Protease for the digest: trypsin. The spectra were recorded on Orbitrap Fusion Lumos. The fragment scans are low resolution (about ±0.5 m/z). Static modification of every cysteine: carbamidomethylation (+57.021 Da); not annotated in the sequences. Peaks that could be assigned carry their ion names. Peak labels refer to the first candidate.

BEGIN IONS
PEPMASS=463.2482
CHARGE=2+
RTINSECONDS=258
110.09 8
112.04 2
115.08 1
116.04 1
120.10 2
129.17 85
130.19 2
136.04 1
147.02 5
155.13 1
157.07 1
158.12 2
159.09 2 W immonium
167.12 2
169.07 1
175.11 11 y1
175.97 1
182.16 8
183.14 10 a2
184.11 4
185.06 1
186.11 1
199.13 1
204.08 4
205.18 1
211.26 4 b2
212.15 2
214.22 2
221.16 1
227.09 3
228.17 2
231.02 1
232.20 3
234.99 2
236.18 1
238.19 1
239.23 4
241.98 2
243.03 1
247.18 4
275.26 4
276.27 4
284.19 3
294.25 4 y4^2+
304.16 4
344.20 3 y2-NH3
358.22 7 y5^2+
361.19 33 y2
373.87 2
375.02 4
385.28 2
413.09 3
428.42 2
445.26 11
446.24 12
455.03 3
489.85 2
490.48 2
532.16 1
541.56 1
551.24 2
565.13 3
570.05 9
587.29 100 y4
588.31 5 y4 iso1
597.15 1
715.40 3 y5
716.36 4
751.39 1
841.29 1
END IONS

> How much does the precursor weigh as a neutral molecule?
924.482 Da, from (m/z − 1.00728) × 2.

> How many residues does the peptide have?
The peptide is 7 residues long.

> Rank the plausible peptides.
(-17.03)-QVKPEWR
Reliability: 99%
Next best: none

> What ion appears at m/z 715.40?
m/z 715.40 is y5: the last 5 residues (KPEWR), charge 1+.